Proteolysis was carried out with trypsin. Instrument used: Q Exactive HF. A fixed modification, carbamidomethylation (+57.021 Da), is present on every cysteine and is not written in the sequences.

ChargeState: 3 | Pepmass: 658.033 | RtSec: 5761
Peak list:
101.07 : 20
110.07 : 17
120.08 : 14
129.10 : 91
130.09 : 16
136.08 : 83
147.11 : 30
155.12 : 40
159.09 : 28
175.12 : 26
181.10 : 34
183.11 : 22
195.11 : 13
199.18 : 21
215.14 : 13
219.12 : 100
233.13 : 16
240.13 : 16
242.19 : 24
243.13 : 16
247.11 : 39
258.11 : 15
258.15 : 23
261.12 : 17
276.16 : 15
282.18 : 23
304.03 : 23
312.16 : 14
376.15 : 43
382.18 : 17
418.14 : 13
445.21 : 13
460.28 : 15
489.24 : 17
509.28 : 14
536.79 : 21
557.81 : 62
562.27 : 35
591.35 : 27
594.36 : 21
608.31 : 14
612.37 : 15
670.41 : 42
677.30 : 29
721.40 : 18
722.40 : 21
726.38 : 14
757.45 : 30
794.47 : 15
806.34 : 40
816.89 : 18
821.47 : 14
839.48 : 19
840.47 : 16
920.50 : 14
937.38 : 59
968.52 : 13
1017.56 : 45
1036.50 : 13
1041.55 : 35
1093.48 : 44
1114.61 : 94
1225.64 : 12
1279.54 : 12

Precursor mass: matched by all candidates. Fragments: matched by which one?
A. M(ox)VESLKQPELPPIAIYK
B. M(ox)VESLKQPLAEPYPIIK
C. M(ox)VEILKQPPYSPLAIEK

Option C: M(ox)VEILKQPPYSPLAIEK. Matches among the b and y ions: 3 for A, 3 for B and 13 for C.

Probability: 0.99
Peak assignments:
101.07	Imm-Q
129.10	y1-H2O
130.09	y1-NH3
136.08	Imm-Y
147.11	y1
183.11	b2-CH4SO
195.11	int(PP)
215.14	int(EI-CO)
219.12	a2
233.13	int(PY-CO)
242.19	int(LK)
243.13	int(EI)
247.11	b2
258.15	y2-H2O
261.12	int(PY)
276.16	y2
282.18	int(PLA)
312.16	b3-CH4SO
376.15	b3
445.21	int(PPYS)
460.28	y4
489.24	b4
509.28	y9++
557.81	y10++
670.41	y6
757.45	y7
794.47	b7-CH4SO
840.47	b7-H2O
920.50	y8
1017.56	y9
1114.61	y10
1225.64	y11-NH3